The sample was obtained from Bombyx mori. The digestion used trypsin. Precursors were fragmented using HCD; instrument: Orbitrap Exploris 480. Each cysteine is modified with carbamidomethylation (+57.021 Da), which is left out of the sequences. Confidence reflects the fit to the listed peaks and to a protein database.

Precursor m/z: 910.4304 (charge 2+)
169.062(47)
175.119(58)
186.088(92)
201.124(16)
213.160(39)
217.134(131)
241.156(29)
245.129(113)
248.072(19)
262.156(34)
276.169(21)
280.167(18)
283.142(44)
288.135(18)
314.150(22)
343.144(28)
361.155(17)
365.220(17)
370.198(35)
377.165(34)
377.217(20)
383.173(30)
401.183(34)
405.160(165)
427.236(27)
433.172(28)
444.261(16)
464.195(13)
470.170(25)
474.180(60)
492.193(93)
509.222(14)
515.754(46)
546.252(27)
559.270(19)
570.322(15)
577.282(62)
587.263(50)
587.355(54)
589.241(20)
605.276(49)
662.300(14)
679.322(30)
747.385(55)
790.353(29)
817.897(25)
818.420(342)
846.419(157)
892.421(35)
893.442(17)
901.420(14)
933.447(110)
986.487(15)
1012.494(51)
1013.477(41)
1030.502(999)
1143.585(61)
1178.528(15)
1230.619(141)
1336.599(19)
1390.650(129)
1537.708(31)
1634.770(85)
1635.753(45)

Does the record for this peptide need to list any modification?
Yes, it is modified: deamidation on N9.

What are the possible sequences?
GQPFCSLPN[+0.9840]ACPLTTR
Certainty: 99%

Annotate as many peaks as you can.
169.062 (b2-NH3), 175.119 (y1), 186.088 (b2), 201.124 (internal SL), 217.134 (internal PF-CO), 245.129 (internal PF), 248.072 (internal CS), 276.169 (y2), 283.142 (b3), 343.144 (internal CSL-H2O), 361.155 (internal CSL), 377.217 (y3), 405.160 (internal PFC), 492.193 (internal PFCS), 515.754 (y9^2+), 570.322 (y5-NH3), 587.355 (y5), 605.276 (internal PFCSL), 747.385 (y6), 790.353 (b7), 817.897 (y14^2+), 818.420 (y7), 901.420 (prec-H2O^2+), 933.447 (y8), 1012.494 (y9-H2O), 1013.477 (y9-NH3), 1030.502 (y9), 1143.585 (y10), 1230.619 (y11), 1390.650 (y12), 1537.708 (y13), 1634.770 (y14)

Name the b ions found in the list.
b2, b3 and b7.

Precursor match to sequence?
theoretical_mz=910.4269; error=+3.8 ppm.